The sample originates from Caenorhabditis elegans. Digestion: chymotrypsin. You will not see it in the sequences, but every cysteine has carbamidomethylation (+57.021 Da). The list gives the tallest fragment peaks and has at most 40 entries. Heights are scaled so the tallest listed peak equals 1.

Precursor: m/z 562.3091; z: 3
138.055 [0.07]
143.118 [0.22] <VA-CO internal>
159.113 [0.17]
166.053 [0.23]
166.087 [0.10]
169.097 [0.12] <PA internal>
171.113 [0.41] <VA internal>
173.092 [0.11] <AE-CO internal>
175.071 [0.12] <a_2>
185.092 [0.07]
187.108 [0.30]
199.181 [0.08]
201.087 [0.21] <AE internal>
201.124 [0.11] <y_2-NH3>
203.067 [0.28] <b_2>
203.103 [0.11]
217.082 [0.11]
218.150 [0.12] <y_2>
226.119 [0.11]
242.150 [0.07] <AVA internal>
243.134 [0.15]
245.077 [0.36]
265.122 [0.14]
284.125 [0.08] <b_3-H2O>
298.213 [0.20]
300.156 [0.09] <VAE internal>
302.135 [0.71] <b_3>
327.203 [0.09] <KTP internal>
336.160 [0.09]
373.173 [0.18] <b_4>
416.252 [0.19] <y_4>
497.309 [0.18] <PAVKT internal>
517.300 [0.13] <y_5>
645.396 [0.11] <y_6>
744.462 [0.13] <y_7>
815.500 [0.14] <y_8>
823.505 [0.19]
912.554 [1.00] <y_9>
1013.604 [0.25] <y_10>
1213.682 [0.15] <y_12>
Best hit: SDVAVAETPAVKTPTKA
Reliability: very high, 99%
Other contenders: none close
PTMs: none
Formula: C73H125N19O26
Precursor mass error: +0.7 ppm
Matched intensity: 68%
Backbone bonds with an ion: 12 of 16
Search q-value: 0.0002
Precursor neutral mass: 1683.905 Da
Cleavage: one end was not made by the enzyme
Order not fixed by the main ion series: S1-D2, A6-E7, P14-T15, K16-A17